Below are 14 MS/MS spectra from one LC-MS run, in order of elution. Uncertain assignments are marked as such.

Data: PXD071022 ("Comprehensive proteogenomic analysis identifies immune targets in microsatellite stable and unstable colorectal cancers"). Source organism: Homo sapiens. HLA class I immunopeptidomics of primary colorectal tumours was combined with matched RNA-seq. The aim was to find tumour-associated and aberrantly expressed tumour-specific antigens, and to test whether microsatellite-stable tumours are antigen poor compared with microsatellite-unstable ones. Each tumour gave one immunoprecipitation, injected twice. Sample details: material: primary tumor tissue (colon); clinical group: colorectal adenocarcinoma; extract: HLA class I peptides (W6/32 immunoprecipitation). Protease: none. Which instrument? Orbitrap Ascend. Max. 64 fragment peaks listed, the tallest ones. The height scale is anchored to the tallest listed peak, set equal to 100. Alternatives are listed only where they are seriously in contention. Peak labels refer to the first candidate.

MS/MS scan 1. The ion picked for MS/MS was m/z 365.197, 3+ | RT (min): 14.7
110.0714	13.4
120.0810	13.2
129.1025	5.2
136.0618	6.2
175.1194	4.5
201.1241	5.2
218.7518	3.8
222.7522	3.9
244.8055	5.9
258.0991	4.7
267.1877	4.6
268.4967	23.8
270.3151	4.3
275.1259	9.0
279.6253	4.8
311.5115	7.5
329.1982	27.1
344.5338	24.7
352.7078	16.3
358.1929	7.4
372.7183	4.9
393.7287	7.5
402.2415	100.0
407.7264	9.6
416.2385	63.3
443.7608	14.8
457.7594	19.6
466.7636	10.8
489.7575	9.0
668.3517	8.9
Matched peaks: no ion series assigned
Top candidate: no peptide assigned

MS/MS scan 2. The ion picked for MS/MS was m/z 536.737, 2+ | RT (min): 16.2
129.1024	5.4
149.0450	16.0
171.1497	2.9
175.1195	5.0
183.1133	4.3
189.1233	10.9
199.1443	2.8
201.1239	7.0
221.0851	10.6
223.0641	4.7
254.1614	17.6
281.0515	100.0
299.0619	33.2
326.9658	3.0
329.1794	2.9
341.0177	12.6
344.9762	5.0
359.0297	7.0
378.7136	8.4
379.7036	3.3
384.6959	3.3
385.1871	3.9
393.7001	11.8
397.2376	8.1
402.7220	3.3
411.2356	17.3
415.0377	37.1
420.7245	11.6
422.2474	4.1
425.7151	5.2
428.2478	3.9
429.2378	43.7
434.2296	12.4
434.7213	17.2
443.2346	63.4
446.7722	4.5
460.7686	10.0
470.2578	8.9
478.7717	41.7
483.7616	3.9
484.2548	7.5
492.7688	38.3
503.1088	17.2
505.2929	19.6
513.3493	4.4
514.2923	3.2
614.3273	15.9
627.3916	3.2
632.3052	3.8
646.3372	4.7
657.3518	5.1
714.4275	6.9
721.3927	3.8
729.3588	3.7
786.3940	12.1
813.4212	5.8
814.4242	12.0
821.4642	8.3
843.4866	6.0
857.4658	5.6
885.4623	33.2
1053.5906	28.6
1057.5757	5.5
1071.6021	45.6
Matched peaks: no ion series assigned
Top candidate: not identified

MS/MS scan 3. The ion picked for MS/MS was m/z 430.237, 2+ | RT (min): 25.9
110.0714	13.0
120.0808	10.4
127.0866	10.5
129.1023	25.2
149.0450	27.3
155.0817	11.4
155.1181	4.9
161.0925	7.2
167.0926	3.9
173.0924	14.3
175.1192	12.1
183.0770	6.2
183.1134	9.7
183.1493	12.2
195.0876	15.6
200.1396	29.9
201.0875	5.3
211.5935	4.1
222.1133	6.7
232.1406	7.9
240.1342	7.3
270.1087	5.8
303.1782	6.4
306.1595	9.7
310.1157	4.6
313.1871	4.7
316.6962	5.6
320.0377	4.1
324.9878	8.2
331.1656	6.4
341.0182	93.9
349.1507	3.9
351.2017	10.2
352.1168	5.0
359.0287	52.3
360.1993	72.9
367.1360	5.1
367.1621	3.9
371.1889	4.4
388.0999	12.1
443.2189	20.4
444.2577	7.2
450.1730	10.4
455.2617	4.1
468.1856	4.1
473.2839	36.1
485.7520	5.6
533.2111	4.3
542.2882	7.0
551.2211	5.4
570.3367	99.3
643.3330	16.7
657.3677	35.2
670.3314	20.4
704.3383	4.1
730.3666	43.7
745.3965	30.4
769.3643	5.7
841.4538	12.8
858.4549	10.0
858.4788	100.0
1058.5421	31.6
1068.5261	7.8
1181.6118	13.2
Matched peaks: no ion series assigned
Top candidate: unassigned
Several fragments fit a peptide of similar m/z: EASPLGAGR (2+), giving 175.1192 is y1; 201.0875 is b2; 232.1406 is y2; 303.1782 is y3; 360.1993 is y4; 473.2839 is y5; 570.3367 is y6; 657.3677 is y7

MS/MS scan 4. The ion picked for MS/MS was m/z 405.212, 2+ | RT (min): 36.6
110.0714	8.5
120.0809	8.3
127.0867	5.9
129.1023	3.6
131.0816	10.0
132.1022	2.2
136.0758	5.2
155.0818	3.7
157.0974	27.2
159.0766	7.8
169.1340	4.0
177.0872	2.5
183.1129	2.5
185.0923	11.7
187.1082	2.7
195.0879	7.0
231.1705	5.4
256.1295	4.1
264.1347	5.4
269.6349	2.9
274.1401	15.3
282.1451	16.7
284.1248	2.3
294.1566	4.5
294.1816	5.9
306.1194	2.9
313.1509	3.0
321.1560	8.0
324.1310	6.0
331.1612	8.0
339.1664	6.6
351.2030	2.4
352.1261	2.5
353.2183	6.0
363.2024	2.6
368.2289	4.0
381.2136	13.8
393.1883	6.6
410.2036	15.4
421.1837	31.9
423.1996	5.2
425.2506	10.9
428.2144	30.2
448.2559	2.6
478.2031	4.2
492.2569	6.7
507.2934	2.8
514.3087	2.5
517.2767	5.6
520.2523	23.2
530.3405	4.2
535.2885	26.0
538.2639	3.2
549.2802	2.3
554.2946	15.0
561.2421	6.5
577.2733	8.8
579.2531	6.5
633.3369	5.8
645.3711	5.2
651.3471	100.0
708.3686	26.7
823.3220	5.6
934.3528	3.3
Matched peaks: 132.1022 is y1 +L; 231.1705 is y2 +V; 368.2289 is y3 +H; 425.2506 is y4 +G; 554.2946 is y5 +E; 651.3471 is y6 +P; 708.3686 is y7 +G; 159.0766 is b2 +TG; 256.1295 is b3 +P; 579.2531 is b6 +EGH; 633.3369 is y6-H2O; 561.2421 is b6-H2O; 131.0816 is a2; 284.1248 is int. GPE; 294.1566 is int. GHV; 306.1194 is int. EGH-H2O; 324.1310 is int. EGH; 421.1837 is int. PEGH; 423.1996 is int. EGHV; 520.2523 is int. PEGHV; 110.0714 is H immonium
Top candidate: TGPEGHVL
Reliability: very strong, 99%
Next best: none in contention
Mods: none
Formula: C35H56N10O12
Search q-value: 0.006

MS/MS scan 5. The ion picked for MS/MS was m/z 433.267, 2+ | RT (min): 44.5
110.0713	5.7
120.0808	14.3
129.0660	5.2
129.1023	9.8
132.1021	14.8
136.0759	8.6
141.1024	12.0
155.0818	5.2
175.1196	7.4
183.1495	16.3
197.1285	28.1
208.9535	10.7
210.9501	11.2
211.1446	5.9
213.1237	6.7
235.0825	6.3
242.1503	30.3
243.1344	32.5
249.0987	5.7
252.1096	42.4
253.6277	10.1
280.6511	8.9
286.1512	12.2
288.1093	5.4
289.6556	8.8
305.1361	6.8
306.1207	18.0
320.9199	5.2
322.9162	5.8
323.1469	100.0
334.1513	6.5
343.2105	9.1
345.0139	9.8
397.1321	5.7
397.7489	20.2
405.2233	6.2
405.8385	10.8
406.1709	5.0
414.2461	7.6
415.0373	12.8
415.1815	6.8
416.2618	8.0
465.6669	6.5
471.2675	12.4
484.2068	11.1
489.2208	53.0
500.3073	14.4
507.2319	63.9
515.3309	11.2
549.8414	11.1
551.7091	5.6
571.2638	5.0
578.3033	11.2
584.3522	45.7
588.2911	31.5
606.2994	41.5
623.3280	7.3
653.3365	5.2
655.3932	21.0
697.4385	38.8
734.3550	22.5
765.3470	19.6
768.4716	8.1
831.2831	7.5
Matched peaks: no ion series assigned
Top candidate: not identified

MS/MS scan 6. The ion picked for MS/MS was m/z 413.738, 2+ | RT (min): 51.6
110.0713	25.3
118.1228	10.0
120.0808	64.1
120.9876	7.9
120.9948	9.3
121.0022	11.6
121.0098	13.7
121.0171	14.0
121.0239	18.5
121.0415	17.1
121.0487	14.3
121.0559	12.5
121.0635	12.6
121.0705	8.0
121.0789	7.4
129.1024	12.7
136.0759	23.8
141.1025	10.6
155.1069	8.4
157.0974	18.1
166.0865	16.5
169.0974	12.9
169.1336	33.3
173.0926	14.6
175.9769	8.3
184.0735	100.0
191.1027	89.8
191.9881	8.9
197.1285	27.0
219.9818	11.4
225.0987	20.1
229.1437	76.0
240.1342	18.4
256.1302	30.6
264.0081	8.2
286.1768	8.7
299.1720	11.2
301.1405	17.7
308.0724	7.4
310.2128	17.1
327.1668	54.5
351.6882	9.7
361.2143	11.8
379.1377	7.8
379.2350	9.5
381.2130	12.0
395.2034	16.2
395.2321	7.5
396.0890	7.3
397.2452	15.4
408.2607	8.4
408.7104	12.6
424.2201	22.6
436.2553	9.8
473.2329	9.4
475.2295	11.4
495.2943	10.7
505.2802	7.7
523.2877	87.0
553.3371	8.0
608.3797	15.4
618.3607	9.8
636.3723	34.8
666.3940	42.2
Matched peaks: 191.1027 is y2 +TA; 256.1302 is b3 +SPA; 327.1668 is b4 +A; 424.2201 is b5 +P; 523.2877 is b6 +V; 636.3723 is b7 +I; 173.0926 is y2-H2O; 286.1768 is y3-H2O; 553.3371 is y6-H2O; 505.2802 is b6-H2O; 618.3607 is b7-H2O; 157.0974 is a2; 299.1720 is a4; 495.2943 is a6; 608.3797 is a7; 240.1342 is int. PAA; 310.2128 is int. PVI; 436.2553 is int. PAAPV
Top candidate: SPAAPVITA
Reliability: moderate, 80%
Next best: PASLPGLTA, very weak, 10%

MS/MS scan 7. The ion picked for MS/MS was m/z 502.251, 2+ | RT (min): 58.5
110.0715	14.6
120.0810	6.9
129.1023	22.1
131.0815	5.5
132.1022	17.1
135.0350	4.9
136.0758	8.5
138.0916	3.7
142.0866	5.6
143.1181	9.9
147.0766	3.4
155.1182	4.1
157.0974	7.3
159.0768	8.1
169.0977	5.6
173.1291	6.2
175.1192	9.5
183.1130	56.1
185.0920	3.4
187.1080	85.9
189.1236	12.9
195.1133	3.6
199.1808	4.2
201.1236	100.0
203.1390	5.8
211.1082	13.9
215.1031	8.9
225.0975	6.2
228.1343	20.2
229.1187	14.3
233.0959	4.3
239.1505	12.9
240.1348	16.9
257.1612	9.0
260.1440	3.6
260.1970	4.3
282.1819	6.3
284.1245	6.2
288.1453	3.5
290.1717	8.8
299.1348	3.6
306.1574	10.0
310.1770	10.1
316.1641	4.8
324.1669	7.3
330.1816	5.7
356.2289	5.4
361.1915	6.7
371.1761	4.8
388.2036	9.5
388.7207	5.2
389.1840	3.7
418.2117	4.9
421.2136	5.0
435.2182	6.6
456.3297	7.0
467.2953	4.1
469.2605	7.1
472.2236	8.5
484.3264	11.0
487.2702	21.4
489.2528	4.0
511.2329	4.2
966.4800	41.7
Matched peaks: no ion series assigned
Top candidate: no confident match

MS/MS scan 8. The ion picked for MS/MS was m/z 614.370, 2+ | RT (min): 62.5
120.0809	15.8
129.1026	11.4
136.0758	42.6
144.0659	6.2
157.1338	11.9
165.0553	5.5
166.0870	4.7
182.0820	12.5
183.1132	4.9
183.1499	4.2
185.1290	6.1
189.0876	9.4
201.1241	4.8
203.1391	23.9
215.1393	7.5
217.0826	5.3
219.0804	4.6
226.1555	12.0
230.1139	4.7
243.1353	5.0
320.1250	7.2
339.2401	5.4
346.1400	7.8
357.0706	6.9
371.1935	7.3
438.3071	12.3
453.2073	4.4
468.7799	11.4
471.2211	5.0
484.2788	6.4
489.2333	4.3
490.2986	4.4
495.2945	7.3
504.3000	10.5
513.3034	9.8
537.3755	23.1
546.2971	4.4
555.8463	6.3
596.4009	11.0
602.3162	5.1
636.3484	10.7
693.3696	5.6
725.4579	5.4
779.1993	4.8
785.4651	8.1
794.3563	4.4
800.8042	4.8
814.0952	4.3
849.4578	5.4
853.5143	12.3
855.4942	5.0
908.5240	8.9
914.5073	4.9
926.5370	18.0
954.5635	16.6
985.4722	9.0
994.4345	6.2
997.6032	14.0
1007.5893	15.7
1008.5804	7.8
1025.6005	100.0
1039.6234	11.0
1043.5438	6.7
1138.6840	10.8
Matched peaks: 203.1391 is y2 +LA; 226.1555 is b2 +PK; 339.2401 is b3 +L; 438.3071 is b4 +V; 537.3755 is b5 +V; 725.4579 is b7 +ST; 853.5143 is b8 +Q; 954.5635 is b9 +T; 1025.6005 is b10 +A; 513.3034 is b10++; 1138.6840 is b11 +L; 185.1290 is y2-H2O; 468.7799 is b9-H2O++; 1007.5893 is b10-H2O; 1008.5804 is b10-NH3; 504.3000 is b10-H2O++; 997.6032 is a10; 189.0876 is int. ST; 230.1139 is int. TQ
Top candidate: PKLVVSTQTALA
Reliability: very strong, 99%
Next best: none in contention
Mods: none
Formula: C55H98N14O17
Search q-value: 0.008
Species: Bos taurus

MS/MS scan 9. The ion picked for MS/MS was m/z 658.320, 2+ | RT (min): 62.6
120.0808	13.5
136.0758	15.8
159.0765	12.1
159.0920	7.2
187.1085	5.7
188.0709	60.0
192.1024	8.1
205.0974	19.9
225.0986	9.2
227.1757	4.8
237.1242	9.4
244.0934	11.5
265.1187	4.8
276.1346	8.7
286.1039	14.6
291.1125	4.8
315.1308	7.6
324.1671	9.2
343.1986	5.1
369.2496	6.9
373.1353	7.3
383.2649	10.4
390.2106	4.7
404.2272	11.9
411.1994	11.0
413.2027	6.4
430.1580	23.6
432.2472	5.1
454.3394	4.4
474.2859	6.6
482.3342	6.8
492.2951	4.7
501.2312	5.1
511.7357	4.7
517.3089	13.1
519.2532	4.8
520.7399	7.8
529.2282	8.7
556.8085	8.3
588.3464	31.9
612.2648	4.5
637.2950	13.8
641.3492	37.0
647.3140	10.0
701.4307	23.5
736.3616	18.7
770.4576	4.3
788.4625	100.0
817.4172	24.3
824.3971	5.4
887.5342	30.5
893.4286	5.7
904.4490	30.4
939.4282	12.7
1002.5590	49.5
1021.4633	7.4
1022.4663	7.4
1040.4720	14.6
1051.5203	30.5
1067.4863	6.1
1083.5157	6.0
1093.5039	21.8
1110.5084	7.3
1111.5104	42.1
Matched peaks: 390.2106 is y4; 519.2532 is y5 +E; 647.3140 is y6 +Q; 817.4172 is y8 +GL; 904.4490 is y9 +S; 1051.5203 is y10 +F; 265.1187 is b2 +YT; 237.1242 is a2; 120.0808 is F immonium; 136.0758 is Y immonium
Top candidate: YTFSGLQEGTGR
Reliability: strong, 95%
Next best: none in contention
Mods: none
Formula: C57H86N16O20
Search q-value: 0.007
Species: Homo sapiens
Probably mixed in: DAQDVSLALTQR (2+), giving 315.1308 is b3; 404.2272 is y3; 430.1580 is b4; 517.3089 is y4; 529.2282 is b5; 588.3464 is y5; 701.4307 is y6; 788.4625 is y7; 887.5342 is y8; 1002.5590 is y9

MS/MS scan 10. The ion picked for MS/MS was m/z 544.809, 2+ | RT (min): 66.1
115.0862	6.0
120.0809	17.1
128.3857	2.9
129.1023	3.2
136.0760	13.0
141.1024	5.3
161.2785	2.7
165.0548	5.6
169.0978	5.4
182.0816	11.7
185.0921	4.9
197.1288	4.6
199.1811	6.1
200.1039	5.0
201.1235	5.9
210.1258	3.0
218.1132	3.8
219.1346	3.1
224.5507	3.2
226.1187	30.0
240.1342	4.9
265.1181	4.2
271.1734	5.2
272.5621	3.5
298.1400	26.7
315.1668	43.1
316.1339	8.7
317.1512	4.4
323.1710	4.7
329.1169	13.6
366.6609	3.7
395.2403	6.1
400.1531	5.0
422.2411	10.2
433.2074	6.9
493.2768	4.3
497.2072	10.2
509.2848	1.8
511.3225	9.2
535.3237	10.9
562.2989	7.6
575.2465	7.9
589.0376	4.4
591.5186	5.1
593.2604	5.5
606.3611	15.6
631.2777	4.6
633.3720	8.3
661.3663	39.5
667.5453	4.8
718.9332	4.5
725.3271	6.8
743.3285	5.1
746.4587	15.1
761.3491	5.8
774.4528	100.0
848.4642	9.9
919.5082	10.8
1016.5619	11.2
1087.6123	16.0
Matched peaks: 218.1132 is y2 +QA; 315.1668 is y3 +P; 169.0978 is b2 +AP; 240.1342 is b3 +A; 562.2989 is b6 +PPQ; 661.3663 is b7 +V; 774.4528 is b8 +L; 200.1039 is y2-H2O; 298.1400 is y3-NH3; 141.1024 is a2; 633.3720 is a7; 746.4587 is a8; 323.1710 is int. PPQ; 422.2411 is int. PPQV; 535.3237 is int. PPQVL
Top candidate: APAPPQVLPQA
Reliability: strong, 95%
Next best: none in contention
Mods: none
Formula: C50H81N13O14
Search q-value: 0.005
Species: Homo sapiens

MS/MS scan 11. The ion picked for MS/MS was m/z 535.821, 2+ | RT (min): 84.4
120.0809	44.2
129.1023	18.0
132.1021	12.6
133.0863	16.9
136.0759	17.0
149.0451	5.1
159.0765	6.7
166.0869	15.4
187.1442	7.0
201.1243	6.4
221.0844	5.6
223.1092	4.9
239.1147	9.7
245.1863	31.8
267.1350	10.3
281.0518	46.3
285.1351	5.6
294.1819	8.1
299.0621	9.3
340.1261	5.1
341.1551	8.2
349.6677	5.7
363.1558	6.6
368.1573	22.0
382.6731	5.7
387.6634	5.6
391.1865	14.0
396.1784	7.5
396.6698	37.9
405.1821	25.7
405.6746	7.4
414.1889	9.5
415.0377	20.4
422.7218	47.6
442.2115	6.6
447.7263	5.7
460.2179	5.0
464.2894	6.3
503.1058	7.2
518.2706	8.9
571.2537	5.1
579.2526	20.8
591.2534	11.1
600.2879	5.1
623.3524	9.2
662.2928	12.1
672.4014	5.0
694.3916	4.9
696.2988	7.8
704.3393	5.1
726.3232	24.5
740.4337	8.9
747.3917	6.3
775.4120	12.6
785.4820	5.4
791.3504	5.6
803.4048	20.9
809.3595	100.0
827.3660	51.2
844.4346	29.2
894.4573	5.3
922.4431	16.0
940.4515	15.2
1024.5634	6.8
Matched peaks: no ion series assigned
Top candidate: unknown
Several fragments fit a peptide of similar m/z: THEPNFTII (2+), giving 132.1021 is y1; 239.1147 is b2; 245.1863 is y2; 368.1573 is b3; 579.2526 is b5; 726.3232 is b6; 827.3660 is b7; 940.4515 is b8

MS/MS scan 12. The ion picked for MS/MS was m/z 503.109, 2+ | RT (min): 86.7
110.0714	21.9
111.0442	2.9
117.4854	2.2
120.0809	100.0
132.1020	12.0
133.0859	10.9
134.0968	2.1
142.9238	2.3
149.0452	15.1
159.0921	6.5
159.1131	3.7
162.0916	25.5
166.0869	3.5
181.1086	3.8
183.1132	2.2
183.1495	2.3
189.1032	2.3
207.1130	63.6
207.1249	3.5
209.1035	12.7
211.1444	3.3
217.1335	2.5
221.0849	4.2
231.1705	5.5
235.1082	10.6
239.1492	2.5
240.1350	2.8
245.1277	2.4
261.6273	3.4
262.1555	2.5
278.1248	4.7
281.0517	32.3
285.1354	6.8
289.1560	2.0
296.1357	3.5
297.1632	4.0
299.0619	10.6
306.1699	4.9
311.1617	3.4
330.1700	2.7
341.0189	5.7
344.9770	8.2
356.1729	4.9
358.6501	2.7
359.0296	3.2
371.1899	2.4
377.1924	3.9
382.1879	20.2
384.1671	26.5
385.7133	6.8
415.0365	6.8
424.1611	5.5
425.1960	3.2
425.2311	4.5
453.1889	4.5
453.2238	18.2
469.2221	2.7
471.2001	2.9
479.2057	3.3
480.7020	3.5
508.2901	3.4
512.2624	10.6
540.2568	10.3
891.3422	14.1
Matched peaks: no ion series assigned
Top candidate: unknown

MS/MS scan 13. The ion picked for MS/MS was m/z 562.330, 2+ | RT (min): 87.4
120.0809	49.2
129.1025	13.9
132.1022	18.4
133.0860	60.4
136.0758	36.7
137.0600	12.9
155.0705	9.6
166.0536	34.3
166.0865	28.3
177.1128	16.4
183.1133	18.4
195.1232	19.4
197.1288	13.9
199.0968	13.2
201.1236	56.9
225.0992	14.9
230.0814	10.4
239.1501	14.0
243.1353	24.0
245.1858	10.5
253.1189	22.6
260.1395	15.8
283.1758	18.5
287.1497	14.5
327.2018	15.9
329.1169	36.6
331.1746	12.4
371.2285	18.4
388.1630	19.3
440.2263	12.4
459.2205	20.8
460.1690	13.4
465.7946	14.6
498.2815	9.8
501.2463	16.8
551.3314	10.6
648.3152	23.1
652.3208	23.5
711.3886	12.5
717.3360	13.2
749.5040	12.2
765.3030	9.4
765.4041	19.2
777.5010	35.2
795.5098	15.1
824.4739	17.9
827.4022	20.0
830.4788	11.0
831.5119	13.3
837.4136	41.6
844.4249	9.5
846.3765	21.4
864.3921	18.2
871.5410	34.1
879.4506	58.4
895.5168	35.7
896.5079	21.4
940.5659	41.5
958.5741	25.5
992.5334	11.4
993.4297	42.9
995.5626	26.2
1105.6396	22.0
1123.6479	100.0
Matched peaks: no ion series assigned
Top candidate: unknown

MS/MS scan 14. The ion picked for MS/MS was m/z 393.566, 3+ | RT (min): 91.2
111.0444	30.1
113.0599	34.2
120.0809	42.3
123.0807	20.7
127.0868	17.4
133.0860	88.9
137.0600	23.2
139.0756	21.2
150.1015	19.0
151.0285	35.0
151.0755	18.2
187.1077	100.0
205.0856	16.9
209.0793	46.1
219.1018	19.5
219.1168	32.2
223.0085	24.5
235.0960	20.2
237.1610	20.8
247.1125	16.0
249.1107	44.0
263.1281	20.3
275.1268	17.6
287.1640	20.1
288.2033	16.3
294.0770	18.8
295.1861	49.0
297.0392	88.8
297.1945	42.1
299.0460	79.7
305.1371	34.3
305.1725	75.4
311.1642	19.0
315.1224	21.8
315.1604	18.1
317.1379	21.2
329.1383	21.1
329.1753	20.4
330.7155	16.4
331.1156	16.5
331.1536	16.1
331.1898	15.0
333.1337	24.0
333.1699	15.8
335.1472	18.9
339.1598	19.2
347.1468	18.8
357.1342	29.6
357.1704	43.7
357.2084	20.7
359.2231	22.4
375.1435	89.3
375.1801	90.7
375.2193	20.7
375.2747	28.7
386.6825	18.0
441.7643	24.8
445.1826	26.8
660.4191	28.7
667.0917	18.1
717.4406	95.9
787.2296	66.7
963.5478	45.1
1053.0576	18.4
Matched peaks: no ion series assigned
Top candidate: no confident match